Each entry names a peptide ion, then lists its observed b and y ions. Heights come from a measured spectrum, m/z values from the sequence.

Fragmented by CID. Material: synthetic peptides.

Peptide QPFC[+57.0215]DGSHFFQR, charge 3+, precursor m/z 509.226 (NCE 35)
175.12 ... 14 y1
226.12 ... 5 b2
299.16 ... 10 y4 2+
303.18 ... 29 y2
367.69 ... 93 y5 2+
373.19 ... 73 b3
411.21 ... 50 y6 2+
439.72 ... 822 y7 2+
450.25 ... 111 y3
465.18 ... 18 b8 2+
497.23 ... 791 y8 2+
533.22 ... 3 b4
538.72 ... 5 b9 2+
577.25 ... 999 y9 2+
597.31 ... 132 y4
612.25 ... 8 b10 2+
648.24 ... 19 b5
650.78 ... 957 y10 2+
676.28 ... 64 b11 2+
699.31 ... 12 y11 2+
705.27 ... 3 b6
734.37 ... 14 y5
792.30 ... 8 b7
821.41 ... 2 y6
878.43 ... 4 y7
993.45 ... 2 y8

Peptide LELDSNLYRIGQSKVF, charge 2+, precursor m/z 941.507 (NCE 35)
265.15 ... 1 y2
356.22 ... 5 b3
393.25 ... 14 y3
471.24 ... 16 b4
480.28 ... 23 y4
549.31 ... 2 y9 2+
558.28 ... 6 b5
608.34 ... 7 y5
609.33 ... 11 b10 2+
662.87 ... 6 y11 2+
665.36 ... 44 y6
672.32 ... 26 b6
701.87 ... 13 b12 2+
706.39 ... 175 y12 2+
745.39 ... 24 b13 2+
763.90 ... 28 y13 2+
778.45 ... 46 y7
785.40 ... 33 b7
809.43 ... 99 b14 2+
820.44 ... 166 y14 2+
858.97 ... 999 b15 2+
884.97 ... 20 y15 2+
934.55 ... 51 y8
948.47 ... 9 b8
1097.61 ... 120 y9
1104.57 ... 196 b9
1210.69 ... 42 y10
1217.65 ... 205 b10
1274.67 ... 69 b11
1324.74 ... 27 y11
1402.73 ... 132 b12
1411.77 ... 41 y12
1489.76 ... 62 b13
1526.80 ... 14 y13
1617.86 ... 15 b14
1639.88 ... 10 y14

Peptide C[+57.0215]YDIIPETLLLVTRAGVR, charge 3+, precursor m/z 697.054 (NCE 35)
274.19 ... 9 y2
324.10 ... 81 b2
330.20 ... 14 y6 2+
331.21 ... 9 y3
402.25 ... 10 y4
436.28 ... 10 y8 2+
439.13 ... 201 b3
492.82 ... 10 y9 2+
549.36 ... 28 y10 2+
552.21 ... 142 b4
558.35 ... 26 y5
659.39 ... 40 y6
664.41 ... 29 y12 2+
665.30 ... 179 b5
712.93 ... 969 y13 2+
758.46 ... 27 y7
762.35 ... 12 b6
769.47 ... 647 y14 2+
826.02 ... 302 y15 2+
844.46 ... 20 b14 2+
871.55 ... 16 y8
883.53 ... 999 y16 2+
891.39 ... 18 b7
908.49 ... 21 b16 2+
958.02 ... 32 b17 2+
965.06 ... 34 y17 2+
984.63 ... 7 y9
992.44 ... 8 b8
1097.72 ... 12 y10
1105.52 ... 7 b9
1198.76 ... 4 y11
1218.61 ... 9 b10
1331.69 ... 1 b11

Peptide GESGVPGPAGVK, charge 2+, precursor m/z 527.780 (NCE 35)
187.07 ... 24 b2
246.18 ... 3 y2
274.10 ... 28 b3
303.20 ... 6 y3
313.19 ... 17 y7 2+
331.12 ... 8 b4
362.72 ... 1 y8 2+
374.24 ... 1 y4
391.23 ... 4 y9 2+
430.19 ... 490 b5
434.75 ... 42 y10 2+
471.29 ... 9 y5
499.27 ... 10 y11 2+
528.31 ... 1 y6
584.27 ... 11 b7
625.37 ... 999 y7
681.32 ... 4 b8
724.44 ... 15 y8
752.36 ... 6 b9
781.46 ... 25 y9
809.38 ... 2 b10
868.49 ... 36 y10
908.45 ... 13 b11

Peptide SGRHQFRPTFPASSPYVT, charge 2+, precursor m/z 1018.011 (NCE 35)
301.16 ... 71 b3
382.20 ... 6 y3
438.22 ... 38 b4
479.25 ... 83 y4
534.28 ... 22 b9 2+
566.28 ... 88 b5
566.28 ... 88 y5
607.81 ... 23 b10 2+
653.31 ... 19 y6
656.34 ... 27 b11 2+
691.86 ... 86 b12 2+
713.35 ... 126 b6
724.35 ... 12 y7
735.37 ... 77 b13 2+
735.37 ... 77 y13 2+
778.89 ... 97 b14 2+
799.40 ... 15 y14 2+
821.40 ... 198 y8
827.42 ... 485 b15 2+
867.93 ... 40 y15 2+
869.45 ... 298 b7
908.95 ... 642 b16 2+
958.48 ... 999 b17 2+
966.50 ... 32 b8
968.47 ... 281 y9
974.49 ... 105 y17 2+
1067.55 ... 11 b9
1069.52 ... 8 y10
1166.57 ... 150 y11
1214.62 ... 62 b10
1311.67 ... 3 b11
1322.67 ... 82 y12
1382.71 ... 9 b12
1469.74 ... 90 b13
1469.74 ... 90 y13
1556.77 ... 6 b14
1597.80 ... 75 y14
1734.86 ... 223 y15
1816.89 ... 1 b16
1890.96 ... 1 y16

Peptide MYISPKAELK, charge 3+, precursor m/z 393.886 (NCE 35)
147.11 ... 7 y1
195.12 ... 1 y3 2+
230.64 ... 1 y4 2+
260.20 ... 92 y2
295.11 ... 77 b2
343.22 ... 26 y6 2+
360.69 ... 3 b6 2+
386.73 ... 38 y7 2+
396.21 ... 1 b7 2+
408.20 ... 8 b3
443.27 ... 308 y8 2+
460.28 ... 8 y4
460.73 ... 35 b8 2+
495.23 ... 6 b4
517.27 ... 5 b9 2+
524.81 ... 999 y9 2+
588.37 ... 1 y5
592.28 ... 2 b5
685.42 ... 14 y6
720.37 ... 1 b6
772.46 ... 12 y7
791.41 ... 1 b7
885.54 ... 1 y8
920.45 ... 2 b8

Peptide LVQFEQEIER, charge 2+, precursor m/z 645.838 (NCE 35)
213.16 ... 74 b2
304.16 ... 166 y2
337.68 ... 6 y5 2+
341.22 ... 191 b3
402.20 ... 15 y6 2+
417.25 ... 142 y3
475.73 ... 3 y7 2+
488.29 ... 70 b4
539.76 ... 999 y8 2+
546.29 ... 176 y4
589.30 ... 75 y9 2+
617.33 ... 133 b5
674.35 ... 260 y5
745.39 ... 55 b6
803.39 ... 292 y6
874.43 ... 70 b7
950.46 ... 613 y7
987.51 ... 97 b8
1078.52 ... 316 y8
1116.56 ... 67 b9
1177.58 ... 6 y9